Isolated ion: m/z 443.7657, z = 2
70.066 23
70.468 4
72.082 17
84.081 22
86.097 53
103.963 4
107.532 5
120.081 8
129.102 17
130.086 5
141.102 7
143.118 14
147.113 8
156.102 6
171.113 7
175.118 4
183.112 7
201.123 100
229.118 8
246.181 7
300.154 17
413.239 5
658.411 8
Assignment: DIAVELVK
Match probability: 0.98
PTMs: none | Theoretical neutral mass: 885.5171 Da | Matched intensity: 81% | Backbone bonds with an ion: 4 of 7 | Measured neutral mass: 885.517 Da
Ions assigned:
72.082,Imm-V
84.081,Imm-K-NH3
86.097,Imm-L/I
129.102,y1-H2O
130.086,y1-NH3
143.118,internal AV-CO
147.113,y1
171.113,internal AV
201.123,a2
229.118,b2
246.181,y2
300.154,b3
413.239,internal IAVE
658.411,y6

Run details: Taxonomy: Microbacterium sp. LEw-1055. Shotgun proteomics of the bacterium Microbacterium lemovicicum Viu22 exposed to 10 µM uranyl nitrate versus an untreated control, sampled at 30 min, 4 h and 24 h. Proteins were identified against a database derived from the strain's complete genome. Experimental condition: strain: Viu22. Peptides were produced with trypsin as the protease. Mass spectrometer used: Q Exactive HF.